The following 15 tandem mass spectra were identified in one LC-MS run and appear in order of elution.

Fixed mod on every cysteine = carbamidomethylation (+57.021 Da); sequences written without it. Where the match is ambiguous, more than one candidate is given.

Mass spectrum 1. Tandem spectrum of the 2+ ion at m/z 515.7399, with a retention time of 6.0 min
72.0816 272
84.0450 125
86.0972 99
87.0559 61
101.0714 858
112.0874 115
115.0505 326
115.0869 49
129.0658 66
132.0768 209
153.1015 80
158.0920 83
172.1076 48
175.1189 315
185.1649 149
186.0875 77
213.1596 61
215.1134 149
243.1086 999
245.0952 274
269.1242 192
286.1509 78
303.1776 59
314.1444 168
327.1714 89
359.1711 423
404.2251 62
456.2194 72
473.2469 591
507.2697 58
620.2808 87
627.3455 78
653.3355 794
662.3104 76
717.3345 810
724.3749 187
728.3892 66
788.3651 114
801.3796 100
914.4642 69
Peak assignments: {"175.1189": "y1", "473.2469": "y4", "620.2808": "y5", "717.3345": "y6", "359.1711": "y6(2+)", "788.3651": "y7", "115.0505": "b2", "243.1086": "b3", "314.1444": "b4", "158.0920": "y1-NH3", "456.2194": "y4-NH3", "653.3355": "y6-CH4SO", "327.1714": "y6-CH4SO(2+)", "724.3749": "y7-CH4SO", "87.0559": "a2", "215.1134": "a3", "286.1509": "a4", "186.0875": "internal GQ", "245.0952": "internal PM(ox)", "84.0450": "Q-NH3 immonium", "101.0714": "Q immonium", "112.0874": "R-NH3 immonium"}
Best hit: GGQAPM(ox)PSNR - very strong, 99%
Calculated mass: 1029.4662 Da; Backbone bonds with an ion: 6 of 9; From protein: Small ribosomal subunit protein uS3 (rpsC, Q1D769); Order not fixed by the main ion series: P7-N9

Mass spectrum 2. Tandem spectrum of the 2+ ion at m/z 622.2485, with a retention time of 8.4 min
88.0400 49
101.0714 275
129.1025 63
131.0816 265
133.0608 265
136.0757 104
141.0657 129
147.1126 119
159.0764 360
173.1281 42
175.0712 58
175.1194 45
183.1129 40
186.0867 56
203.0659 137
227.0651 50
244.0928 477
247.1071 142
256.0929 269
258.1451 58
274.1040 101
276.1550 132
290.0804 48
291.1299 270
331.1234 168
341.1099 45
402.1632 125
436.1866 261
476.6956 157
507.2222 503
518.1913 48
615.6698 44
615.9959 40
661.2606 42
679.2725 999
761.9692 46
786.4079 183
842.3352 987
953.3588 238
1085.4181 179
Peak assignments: {"147.1126": "y1", "276.1550": "y2", "436.1866": "y3", "507.2222": "y4", "679.2725": "y6", "842.3352": "y7", "1085.4181": "y9", "159.0764": "b2", "274.1040": "b3", "402.1632": "b4", "129.1025": "y1-H2O", "258.1451": "y2-H2O", "661.2606": "y6-H2O", "953.3588": "y8-NH3", "476.6956": "y8-H2O(2+)", "141.0657": "b2-H2O", "256.0929": "b3-H2O", "131.0816": "a2", "175.0712": "internal SD-CO", "203.0659": "internal SD", "244.0928": "internal DQ", "290.0804": "internal CE", "331.1234": "internal SDQ", "88.0400": "D immonium", "101.0714": "Q immonium", "136.0757": "Y immonium"}
Best hit: ASDQYGDACEK - very strong, 99%
Calculated mass: 1242.4823 Da; Backbone bonds with an ion: 8 of 10; From protein: Methionine--tRNA ligase (metG, Q1D8K2); Order not fixed by the main ion series: A1-S2, G6-D7

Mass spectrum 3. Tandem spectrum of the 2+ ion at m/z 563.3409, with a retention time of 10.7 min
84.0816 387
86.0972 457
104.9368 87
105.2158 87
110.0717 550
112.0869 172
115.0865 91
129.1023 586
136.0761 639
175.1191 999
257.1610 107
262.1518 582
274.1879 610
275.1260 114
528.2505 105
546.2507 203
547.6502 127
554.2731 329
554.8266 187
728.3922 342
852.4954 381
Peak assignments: {"175.1191": "y1", "274.1879": "y2", "728.3922": "y6", "852.4954": "b7", "257.1610": "y2-NH3", "554.8266": "parent-NH3(2+)", "84.0816": "K-NH3 immonium", "86.0972": "L/I immonium", "112.0869": "R-NH3 immonium"}
Best hit: LKRPVEEVR - strong, 90%
Calculated mass: 1124.6666 Da; Backbone bonds with an ion: 3 of 8; From protein: Uncharacterized protein (MXAN_4553, Q1D3Q2); Order not fixed by the main ion series: L1-R3, P4-E7

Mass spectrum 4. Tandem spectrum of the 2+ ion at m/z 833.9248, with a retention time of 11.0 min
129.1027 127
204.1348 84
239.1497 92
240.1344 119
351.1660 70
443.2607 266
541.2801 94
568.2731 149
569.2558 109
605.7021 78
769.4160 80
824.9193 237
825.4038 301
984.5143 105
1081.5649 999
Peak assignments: {"204.1348": "y2", "443.2607": "y5", "984.5143": "y11", "1081.5649": "y12", "541.2801": "y12(2+)", "129.1027": "y1-H2O", "239.1497": "b2-H2O", "240.1344": "b2-NH3", "568.2731": "b5-H2O", "569.2558": "b5-NH3", "824.9193": "parent-H2O(2+)", "825.4038": "parent-NH3(2+)"}
Best hit: QKEEAPPSGAQTPAAGK - strong, 90%
Calculated mass: 1665.8322 Da; Backbone bonds with an ion: 4 of 16; From protein: Lipoprotein, BMP family (MXAN_5711, Q1D0H4); Order not fixed by the main ion series: Q1-A5, P7-T12, P13-A15, G16-K17

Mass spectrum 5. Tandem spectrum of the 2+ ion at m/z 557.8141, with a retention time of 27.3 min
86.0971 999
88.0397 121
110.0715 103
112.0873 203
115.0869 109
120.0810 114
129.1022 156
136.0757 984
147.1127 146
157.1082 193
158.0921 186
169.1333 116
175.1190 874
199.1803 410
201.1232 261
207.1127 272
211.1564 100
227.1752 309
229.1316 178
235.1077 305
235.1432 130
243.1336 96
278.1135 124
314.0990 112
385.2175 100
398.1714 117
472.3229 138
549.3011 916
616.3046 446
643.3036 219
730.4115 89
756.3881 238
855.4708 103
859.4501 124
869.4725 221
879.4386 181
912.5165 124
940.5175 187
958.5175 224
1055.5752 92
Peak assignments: {"175.1190": "y1", "472.3229": "y4", "730.4115": "y6", "859.4501": "y7", "958.5175": "y8", "385.2175": "b3", "643.3036": "b5", "756.3881": "b6", "869.4725": "b7", "940.5175": "b8", "157.1082": "y1-H2O", "158.0921": "y1-NH3", "229.1316": "y2-NH3", "912.5165": "a8", "549.3011": "parent-NH3(2+)", "199.1803": "internal LL-CO", "227.1752": "internal LL", "243.1336": "internal EL", "86.0971": "L/I immonium", "112.0873": "R-NH3 immonium"}
Best hit: RVEEELLAR - very strong, 99%
Calculated mass: 1113.6142 Da; Backbone bonds with an ion: 7 of 8; From protein: Pyruvate kinase (pyk, Q1CYU9); Order not fixed by the main ion series: none

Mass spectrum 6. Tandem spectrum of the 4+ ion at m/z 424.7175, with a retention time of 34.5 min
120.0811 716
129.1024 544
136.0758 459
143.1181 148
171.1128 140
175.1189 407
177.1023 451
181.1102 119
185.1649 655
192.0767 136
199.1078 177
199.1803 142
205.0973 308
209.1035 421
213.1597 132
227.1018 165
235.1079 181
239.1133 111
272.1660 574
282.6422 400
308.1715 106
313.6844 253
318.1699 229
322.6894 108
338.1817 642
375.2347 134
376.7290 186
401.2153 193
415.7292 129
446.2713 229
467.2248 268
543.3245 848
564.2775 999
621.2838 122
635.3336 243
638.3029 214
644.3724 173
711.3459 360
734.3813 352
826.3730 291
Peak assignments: {"175.1189": "y1", "338.1817": "y2", "467.2248": "y3", "564.2775": "y4", "282.6422": "y4(2+)", "711.3459": "y5", "826.3730": "y6", "638.3029": "y10(2+)", "213.1597": "b2", "185.1649": "a2", "143.1181": "internal VA-CO", "171.1128": "internal VA", "181.1102": "internal AH-CO", "199.1078": "internal PE-CO", "209.1035": "internal AH", "227.1018": "internal PE", "239.1133": "internal HT", "308.1715": "internal VAH", "120.0811": "F immonium", "136.0758": "Y immonium"}
Best hit: LVAHTGYKDFPEYR - very strong, 99%
Calculated mass: 1694.8417 Da; Backbone bonds with an ion: 8 of 13; From protein: Deoxyhypusine synthase family protein (MXAN_1678, Q1DBP3); Order not fixed by the main ion series: L1-V2, A3-H4, T5-K8
Looks chimeric with: GFTPASIR (2+, m/z 424.73): b2 205.0973, y3 375.2347, y4 446.2713, y5 543.3245, y6 644.3724

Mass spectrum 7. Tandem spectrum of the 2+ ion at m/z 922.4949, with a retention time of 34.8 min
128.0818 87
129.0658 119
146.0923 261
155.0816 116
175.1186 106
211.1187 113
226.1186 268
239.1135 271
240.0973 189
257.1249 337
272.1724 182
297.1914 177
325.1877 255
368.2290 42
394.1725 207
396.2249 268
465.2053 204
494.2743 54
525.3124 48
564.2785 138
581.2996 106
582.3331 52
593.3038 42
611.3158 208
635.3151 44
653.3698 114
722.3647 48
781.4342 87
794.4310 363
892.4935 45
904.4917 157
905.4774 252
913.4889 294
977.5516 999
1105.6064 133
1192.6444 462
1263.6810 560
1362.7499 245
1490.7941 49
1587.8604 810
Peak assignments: {"175.1186": "y1", "272.1724": "y2", "525.3124": "y5", "582.3331": "y6", "653.3698": "y7", "781.4342": "y8", "977.5516": "y10", "1105.6064": "y11", "1192.6444": "y12", "1263.6810": "y13", "1362.7499": "y14", "1490.7941": "y16", "1587.8604": "y17", "794.4310": "y17(2+)", "257.1249": "b2", "581.2996": "b6", "239.1135": "b2-H2O", "240.0973": "b2-NH3", "394.1725": "b4-NH3", "465.2053": "b5-NH3", "564.2785": "b6-NH3", "635.3151": "b7-NH3", "913.4889": "parent-H2O(2+)", "129.0658": "internal GA", "155.0816": "internal PG", "226.1186": "internal QP", "325.1877": "internal QPV", "396.2249": "internal PVQA"}
Best hit: QQPGAVASQPVQAGGPVPR - very strong, 99%
Calculated mass: 1842.9700 Da; Backbone bonds with an ion: 13 of 18; From protein: GTP-binding protein (MXAN_2694, Q1D8W2); Order not fixed by the main ion series: G4-A5, P10-V11, G15-V17

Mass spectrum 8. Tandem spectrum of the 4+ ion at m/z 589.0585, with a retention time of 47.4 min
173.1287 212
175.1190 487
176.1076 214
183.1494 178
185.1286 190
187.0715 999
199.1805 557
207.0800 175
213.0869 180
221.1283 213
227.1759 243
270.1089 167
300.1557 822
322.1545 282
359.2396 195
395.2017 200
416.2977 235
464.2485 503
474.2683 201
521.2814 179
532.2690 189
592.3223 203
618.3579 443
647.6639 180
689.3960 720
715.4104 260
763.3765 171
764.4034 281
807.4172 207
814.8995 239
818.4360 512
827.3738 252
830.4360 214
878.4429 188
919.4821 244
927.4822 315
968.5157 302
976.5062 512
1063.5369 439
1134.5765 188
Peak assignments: {"175.1190": "y1", "416.2977": "y3", "618.3579": "y5", "689.3960": "y6", "818.4360": "y7", "919.4821": "y8", "976.5062": "y9", "1063.5369": "y10", "532.2690": "y10(2+)", "1134.5765": "y11", "814.8995": "y16(2+)", "647.6639": "y19(3+)", "187.0715": "b2", "300.1557": "b3", "185.1286": "internal IA", "199.1805": "internal LI-CO", "227.1759": "internal LI"}
Best hit: GELIAIQHAASQASGTEASDLKR - very strong, 99%
Calculated mass: 2352.2034 Da; Backbone bonds with an ion: 13 of 22; From protein: WGR domain protein (MXAN_2892, Q1D8C0); Order not fixed by the main ion series: G1-E2, A5-Q7, H8-Q12, S19-D20, L21-K22

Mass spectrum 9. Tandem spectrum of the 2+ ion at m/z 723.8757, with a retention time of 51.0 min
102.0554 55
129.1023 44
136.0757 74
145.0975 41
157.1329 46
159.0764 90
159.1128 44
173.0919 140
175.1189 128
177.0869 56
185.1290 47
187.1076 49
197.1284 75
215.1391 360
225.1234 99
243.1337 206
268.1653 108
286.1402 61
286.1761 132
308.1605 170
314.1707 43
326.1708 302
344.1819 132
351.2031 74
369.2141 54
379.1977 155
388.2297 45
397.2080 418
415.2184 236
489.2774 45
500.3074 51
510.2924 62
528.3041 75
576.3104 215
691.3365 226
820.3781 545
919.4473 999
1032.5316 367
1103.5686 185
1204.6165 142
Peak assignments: {"175.1189": "y1", "388.2297": "y4", "489.2774": "y5", "576.3104": "y6", "691.3365": "y7", "820.3781": "y8", "919.4473": "y9", "1032.5316": "y10", "1103.5686": "y11", "1204.6165": "y12", "243.1337": "b2", "344.1819": "b3", "415.2184": "b4", "528.3041": "b5", "225.1234": "b2-H2O", "326.1708": "b3-H2O", "397.2080": "b4-H2O", "510.2924": "b5-H2O", "102.0554": "a1", "215.1391": "a2", "500.3074": "a5", "145.0975": "internal TA-CO", "157.1329": "internal AI-CO", "173.0919": "internal TA", "185.1290": "internal AI", "268.1653": "internal LTA-H2O", "286.1761": "internal LTA"}
Best hit: ELTAIVEDSTAAAR - very strong, 99%
Calculated mass: 1445.7362 Da; Backbone bonds with an ion: 10 of 13; From protein: Methyl accepting chemotaxis protein (MXAN_3668, Q1D668); Order not fixed by the main ion series: E1-L2

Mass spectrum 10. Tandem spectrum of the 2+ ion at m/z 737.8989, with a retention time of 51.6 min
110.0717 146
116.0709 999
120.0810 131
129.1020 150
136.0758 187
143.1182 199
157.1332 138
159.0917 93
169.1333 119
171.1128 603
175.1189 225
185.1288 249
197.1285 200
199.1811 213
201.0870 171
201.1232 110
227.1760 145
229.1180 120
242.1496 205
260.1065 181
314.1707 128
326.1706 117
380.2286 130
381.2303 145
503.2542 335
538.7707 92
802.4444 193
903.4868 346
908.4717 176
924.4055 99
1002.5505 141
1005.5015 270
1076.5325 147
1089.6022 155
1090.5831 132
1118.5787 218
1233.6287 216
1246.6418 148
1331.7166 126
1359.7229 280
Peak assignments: {"116.0709": "y1", "171.1128": "b2", "242.1496": "b3", "1246.6418": "b12", "1359.7229": "b13", "1118.5787": "y10-H2O", "143.1182": "a2", "314.1707": "internal EAL", "326.1706": "internal PVE"}
Best hit: VAAPVEPRPEEALP - strong, 90%
Calculated mass: 1473.7827 Da; Backbone bonds with an ion: 4 of 13; From protein: Acyl carrier protein (acp, Q1CXW9); Order not fixed by the main ion series: V1-A2, P4-A12

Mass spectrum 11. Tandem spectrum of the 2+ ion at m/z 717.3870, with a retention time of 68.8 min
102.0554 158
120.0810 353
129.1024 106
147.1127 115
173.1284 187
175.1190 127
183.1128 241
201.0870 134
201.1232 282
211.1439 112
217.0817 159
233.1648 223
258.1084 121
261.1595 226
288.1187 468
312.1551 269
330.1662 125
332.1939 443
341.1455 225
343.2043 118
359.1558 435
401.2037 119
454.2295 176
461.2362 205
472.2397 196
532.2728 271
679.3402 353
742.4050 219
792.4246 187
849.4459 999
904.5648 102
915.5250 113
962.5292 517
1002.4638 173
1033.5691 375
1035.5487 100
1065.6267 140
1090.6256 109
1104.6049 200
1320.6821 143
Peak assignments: {"147.1127": "y1", "332.1939": "y3", "461.2362": "y4", "532.2728": "y5", "679.3402": "y6", "792.4246": "y7", "849.4459": "y8", "962.5292": "y9", "1033.5691": "y10", "1104.6049": "y11", "1320.6821": "y13", "201.1232": "b2", "330.1662": "b3", "401.2037": "b4", "472.2397": "b5", "129.1024": "y1-H2O", "183.1128": "b2-H2O", "312.1551": "b3-H2O", "454.2295": "b5-H2O", "173.1284": "a2", "201.0870": "internal EA", "217.0817": "internal SE", "233.1648": "internal LF-CO", "258.1084": "internal AEG", "261.1595": "internal LF", "288.1187": "internal SEA", "359.1558": "internal SEAA", "102.0554": "E immonium", "120.0810": "F immonium"}
Best hit: ISEAALGLFAEGQK - very strong, 99%
Calculated mass: 1432.7562 Da; Backbone bonds with an ion: 12 of 13; From protein: Phosphoribosylaminoimidazole-succinocarboxamide synthase (purC, Q1DAL4); Order not fixed by the main ion series: G12-Q13

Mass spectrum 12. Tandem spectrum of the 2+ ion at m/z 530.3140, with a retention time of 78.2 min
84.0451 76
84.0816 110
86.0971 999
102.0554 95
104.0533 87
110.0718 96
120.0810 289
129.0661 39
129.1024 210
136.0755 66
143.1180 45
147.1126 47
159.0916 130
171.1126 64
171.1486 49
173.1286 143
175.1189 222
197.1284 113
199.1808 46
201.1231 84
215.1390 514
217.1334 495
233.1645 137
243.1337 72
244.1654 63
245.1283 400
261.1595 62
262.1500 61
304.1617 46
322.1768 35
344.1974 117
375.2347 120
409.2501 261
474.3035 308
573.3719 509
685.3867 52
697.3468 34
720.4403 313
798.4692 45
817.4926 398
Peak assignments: {"175.1189": "y1", "262.1500": "y2", "375.2347": "y3", "474.3035": "y4", "573.3719": "y5", "720.4403": "y6", "817.4926": "y7", "409.2501": "y7(2+)", "243.1337": "b2", "685.3867": "b6", "798.4692": "b7", "322.1768": "b3-H2O", "102.0554": "a1", "215.1390": "a2", "173.1286": "internal LS-CO", "201.1231": "internal LS", "217.1334": "internal PF-CO", "245.1283": "internal PF", "344.1974": "internal PFV", "84.0451": "E-H2O immonium", "86.0971": "L/I immonium", "120.0810": "F immonium"}
Best hit: ELPFVVLSR - very strong, 99%
Calculated mass: 1058.6124 Da; Backbone bonds with an ion: 7 of 8; From protein: histidine kinase (MXAN_0733, Q1DEC4); Order not fixed by the main ion series: E1-L2

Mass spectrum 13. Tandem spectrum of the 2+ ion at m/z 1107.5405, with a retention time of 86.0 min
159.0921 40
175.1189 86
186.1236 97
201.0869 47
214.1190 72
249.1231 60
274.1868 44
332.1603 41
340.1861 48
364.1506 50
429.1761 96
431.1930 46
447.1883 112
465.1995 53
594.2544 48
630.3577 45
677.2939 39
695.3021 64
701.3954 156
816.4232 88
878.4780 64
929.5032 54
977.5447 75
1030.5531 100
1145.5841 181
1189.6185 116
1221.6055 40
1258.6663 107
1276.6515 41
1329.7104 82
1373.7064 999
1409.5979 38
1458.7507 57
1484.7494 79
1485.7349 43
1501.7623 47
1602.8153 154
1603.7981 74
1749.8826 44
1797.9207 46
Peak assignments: {"175.1189": "y1", "274.1868": "y2", "630.3577": "y6", "878.4780": "y8", "977.5447": "y9", "1189.6185": "y11", "1276.6515": "y12", "1373.7064": "y13", "1501.7623": "y14", "1602.8153": "y15", "1749.8826": "y16", "201.0869": "b2", "364.1506": "b3", "465.1995": "b4", "1484.7494": "y14-NH3", "447.1883": "b4-H2O", "594.2544": "b5-H2O", "695.3021": "b6-H2O", "249.1231": "internal TF"}
Best hit: EAYTFTQPSPDVFTGLGEVR - very strong, 99%
Calculated mass: 2213.0641 Da; Backbone bonds with an ion: 13 of 19; From protein: Carbamoyl phosphate synthase small chain (carA, Q1D6L7); Order not fixed by the main ion series: E1-A2, P10-D11, F13-T14, G15-E18

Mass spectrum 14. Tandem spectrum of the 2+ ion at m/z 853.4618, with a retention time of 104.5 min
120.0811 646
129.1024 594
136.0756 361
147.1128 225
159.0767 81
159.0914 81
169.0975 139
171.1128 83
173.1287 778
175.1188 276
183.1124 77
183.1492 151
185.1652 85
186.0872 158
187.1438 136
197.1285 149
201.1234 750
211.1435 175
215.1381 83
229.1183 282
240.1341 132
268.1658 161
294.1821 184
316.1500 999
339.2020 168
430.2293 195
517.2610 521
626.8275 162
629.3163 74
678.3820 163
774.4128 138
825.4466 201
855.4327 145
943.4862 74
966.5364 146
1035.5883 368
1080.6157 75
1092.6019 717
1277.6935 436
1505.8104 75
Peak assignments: {"147.1128": "y1", "294.1821": "y2", "678.3820": "y6", "825.4466": "y7", "1035.5883": "y9", "1092.6019": "y10", "1277.6935": "y12", "1505.8104": "y14", "201.1234": "b2", "316.1500": "b3", "129.1024": "y1-H2O", "183.1124": "b2-H2O", "173.1287": "a2", "171.1128": "internal LG", "183.1492": "internal PL-CO", "186.0872": "internal GQ", "211.1435": "internal PL", "229.1183": "internal DL", "268.1658": "internal GPL", "120.0811": "F immonium"}
Best hit: TVDLGQGPLFAEALFK - very strong, 99%
Calculated mass: 1704.9087 Da; Backbone bonds with an ion: 9 of 15; From protein: Non-ribosomal peptide synthase MxcG (MXAN_3643, Q1D693); Order not fixed by the main ion series: T1-V2, G5-Q6, P8-L9, A11-L14

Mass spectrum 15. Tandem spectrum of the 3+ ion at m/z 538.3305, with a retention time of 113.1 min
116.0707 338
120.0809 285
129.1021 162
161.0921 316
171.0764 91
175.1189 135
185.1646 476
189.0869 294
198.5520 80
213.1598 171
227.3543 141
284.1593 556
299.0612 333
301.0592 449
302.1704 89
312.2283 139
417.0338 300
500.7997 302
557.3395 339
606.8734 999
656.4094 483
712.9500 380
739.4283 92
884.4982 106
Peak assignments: {"175.1189": "y1", "500.7997": "y9(2+)", "557.3395": "y10(2+)", "606.8734": "y11(2+)", "656.4094": "y12(2+)", "712.9500": "y13(2+)", "189.0869": "b2", "302.1704": "b3", "884.4982": "y8-NH3", "171.0764": "b2-H2O", "284.1593": "b3-H2O", "161.0921": "a2", "185.1646": "internal LV-CO", "213.1598": "internal LV", "312.2283": "internal LVV"}
Best hit: STLVVLVSALLGRER - strong, 90%
Calculated mass: 1611.9672 Da; Backbone bonds with an ion: 6 of 14; From protein: S-adenosylmethionine:tRNA ribosyltransferase-isomerase (queA, Q1D3B3); Order not fixed by the main ion series: S1-T2, V7-E14

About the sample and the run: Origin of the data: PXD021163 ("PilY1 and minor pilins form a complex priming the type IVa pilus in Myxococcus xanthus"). Sample from Myxococcus xanthus DK 1622. Recorded for this sample: strain: DK1622 derivative. Protein digestion was performed with trypsin. Data were collected on Q Exactive.